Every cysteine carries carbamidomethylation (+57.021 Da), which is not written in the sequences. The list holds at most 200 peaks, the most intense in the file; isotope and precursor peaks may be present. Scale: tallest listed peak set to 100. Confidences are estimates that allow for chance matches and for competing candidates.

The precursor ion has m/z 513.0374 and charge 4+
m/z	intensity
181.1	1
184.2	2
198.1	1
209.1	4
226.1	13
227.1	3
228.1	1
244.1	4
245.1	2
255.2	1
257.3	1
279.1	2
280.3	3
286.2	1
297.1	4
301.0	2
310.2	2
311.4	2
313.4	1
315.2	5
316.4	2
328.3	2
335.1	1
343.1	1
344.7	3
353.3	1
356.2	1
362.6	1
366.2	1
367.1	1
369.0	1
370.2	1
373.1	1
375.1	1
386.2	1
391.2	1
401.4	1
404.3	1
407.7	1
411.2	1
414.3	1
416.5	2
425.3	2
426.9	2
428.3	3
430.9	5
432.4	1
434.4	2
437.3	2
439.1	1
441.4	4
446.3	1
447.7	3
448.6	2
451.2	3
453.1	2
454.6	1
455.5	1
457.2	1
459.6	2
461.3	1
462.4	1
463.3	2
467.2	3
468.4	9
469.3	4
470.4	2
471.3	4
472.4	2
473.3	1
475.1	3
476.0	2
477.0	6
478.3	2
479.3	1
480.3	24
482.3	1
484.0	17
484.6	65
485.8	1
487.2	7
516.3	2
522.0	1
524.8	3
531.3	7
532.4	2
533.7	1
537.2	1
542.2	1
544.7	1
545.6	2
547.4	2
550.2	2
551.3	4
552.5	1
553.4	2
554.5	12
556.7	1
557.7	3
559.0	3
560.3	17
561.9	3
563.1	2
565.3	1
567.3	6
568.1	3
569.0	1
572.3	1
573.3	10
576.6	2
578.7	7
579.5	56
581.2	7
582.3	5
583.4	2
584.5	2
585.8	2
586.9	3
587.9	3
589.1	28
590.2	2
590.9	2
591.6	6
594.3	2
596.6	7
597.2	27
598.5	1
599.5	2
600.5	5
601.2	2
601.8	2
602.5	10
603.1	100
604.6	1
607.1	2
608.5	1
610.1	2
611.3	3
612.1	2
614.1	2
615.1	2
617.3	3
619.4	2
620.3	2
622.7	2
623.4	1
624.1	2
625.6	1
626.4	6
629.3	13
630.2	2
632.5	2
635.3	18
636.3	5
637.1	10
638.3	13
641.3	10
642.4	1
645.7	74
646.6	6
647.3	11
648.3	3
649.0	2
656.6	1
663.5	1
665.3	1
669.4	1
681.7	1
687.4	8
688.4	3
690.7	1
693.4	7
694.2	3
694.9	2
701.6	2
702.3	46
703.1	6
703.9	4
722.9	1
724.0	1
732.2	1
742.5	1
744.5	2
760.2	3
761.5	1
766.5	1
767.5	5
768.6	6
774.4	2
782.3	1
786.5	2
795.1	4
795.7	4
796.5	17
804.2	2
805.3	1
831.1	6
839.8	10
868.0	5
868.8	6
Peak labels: y5 (600.5) | y6 (687.4) | y7 (786.5) | y10(2+) (589.1) | y12(2+) (702.3) | y12(3+) (468.4) | y15(2+) (839.8) | y15(3+) (560.3) | y16(3+) (579.5) | y17(3+) (603.1) | b2 (244.1) | b3 (315.2) | b7 (647.3) | b14(3+) (484.0) | b18(3+) (635.3) | b2-18 (226.1) | y11(2+) or y18(3+) (645.7) | b7 13C (648.3) | y6 13C (688.4)
Candidate: DKAGSGMILSRFVSPRSIK
P(correct): 0.99
Other contenders: -
Formula: C89H153N27O26S
Calculated mass: 2048.1201 Da
Precursor error: +0.2 ppm
Bonds covered: 9 of 18
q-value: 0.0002
Species: Schizosaccharomyces pombe

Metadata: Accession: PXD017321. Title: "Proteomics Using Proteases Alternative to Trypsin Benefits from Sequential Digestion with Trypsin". Sample organism: Schizosaccharomyces pombe OY26. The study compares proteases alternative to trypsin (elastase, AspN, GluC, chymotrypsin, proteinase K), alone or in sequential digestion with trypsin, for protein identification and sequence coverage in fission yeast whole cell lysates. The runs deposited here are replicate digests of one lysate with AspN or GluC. Sample conditions: strain: oy26; material: whole cell lysate; extract: in-gel digest with AspN. Enzyme: Asp-N. Which instrument and fragmentation? LTQ Orbitrap Elite and CID. Fragment masses are of low resolution, good to about 0.5 m/z.